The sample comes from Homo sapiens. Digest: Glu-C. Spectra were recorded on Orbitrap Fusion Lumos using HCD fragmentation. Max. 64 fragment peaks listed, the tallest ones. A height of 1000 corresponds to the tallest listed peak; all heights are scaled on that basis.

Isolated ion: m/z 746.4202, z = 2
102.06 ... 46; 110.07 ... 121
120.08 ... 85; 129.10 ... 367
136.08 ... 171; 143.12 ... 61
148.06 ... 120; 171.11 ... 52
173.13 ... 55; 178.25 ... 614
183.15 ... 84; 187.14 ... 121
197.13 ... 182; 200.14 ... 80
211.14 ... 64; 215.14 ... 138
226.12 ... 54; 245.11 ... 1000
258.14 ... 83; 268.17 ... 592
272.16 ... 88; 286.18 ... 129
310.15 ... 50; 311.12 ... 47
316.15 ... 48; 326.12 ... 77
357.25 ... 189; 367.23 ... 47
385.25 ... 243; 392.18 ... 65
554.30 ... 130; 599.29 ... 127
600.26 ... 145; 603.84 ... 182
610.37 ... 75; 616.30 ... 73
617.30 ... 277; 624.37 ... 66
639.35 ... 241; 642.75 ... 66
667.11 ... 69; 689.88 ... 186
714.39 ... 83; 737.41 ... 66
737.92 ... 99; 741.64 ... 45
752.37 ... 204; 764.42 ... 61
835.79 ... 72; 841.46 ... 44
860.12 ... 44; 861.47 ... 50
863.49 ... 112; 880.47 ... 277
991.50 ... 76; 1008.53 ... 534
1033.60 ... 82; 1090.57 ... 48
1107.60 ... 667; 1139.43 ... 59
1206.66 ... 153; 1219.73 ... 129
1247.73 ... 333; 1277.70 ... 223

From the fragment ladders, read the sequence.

The precursor is at m/z 746.4202, its charge is 2+, and its neutral mass is 1490.826 Da.

y fragments, read from the C-terminus, starting with one water and one proton (19.018):
y1 148.06: +129.04 = E
y2 245.11: +97.05 = P
y3 392.18: +147.07 = F
y 752.37: +360.19 = unidentified residues
y 880.47: +128.10 = K
y 1008.53: +128.06 = Q
y 1107.60: +99.07 = V
y 1206.66: +99.06 = V
y 1277.70: +71.04 = A
What is left from the last y ion to MH+: 214.13 = possibly L/I + T

The b series goes from the N-terminus, and its starting value is a proton (1.007):
b2 215.14: +214.13 = possibly L/I + T
b3 286.18: +71.04 = A
b4 385.25: +99.07 = V
b 1247.73: +862.48 = unidentified residues
Last b ion to whole peptide (MH+, less water): 226.09 = possibly E + P

That gives <gap 214.13>AVVQK<gap 360.19>FPE; these steps do not settle the rest.

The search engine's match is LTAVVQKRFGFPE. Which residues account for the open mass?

The gap of 214.13 is LT, calculated 214.132.
The gap of 360.19 is RFG, calculated 360.191.
Total: 1490.825 Da calculated, 1490.826 Da from the precursor.

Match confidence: 0.99
Peak identities:
| m/z | ion |
|---|---|
| 102.06 | imm. E |
| 120.08 | imm. F |
| 143.12 | internal AV-28 |
| 148.06 | y1 |
| 171.11 | internal AV |
| 187.14 | a2 |
| 197.13 | b2-18 |
| 215.14 | b2 |
| 245.11 | y2 |
| 268.17 | b3-18 |
| 272.16 | internal TAV |
| 286.18 | b3 |
| 357.25 | a4 |
| 367.23 | b4-18 |
| 385.25 | b4 |
| 392.18 | y3 |
| 554.30 | y9^2 |
| 603.84 | y10^2 |
| 624.37 | b11^2 |
| 639.35 | y11^2 |
| 689.88 | y12^2 |
| 737.41 | precursor-18^2 |
| 737.92 | precursor-18^2+i |
| 752.37 | y6 |
| 880.47 | y7 |
| 991.50 | y8-17 |
| 1008.53 | y8 |
| 1090.57 | y9-17 |
| 1107.60 | y9 |
| 1206.66 | y10 |
| 1219.73 | a11 |
| 1247.73 | b11 |
| 1277.70 | y11 |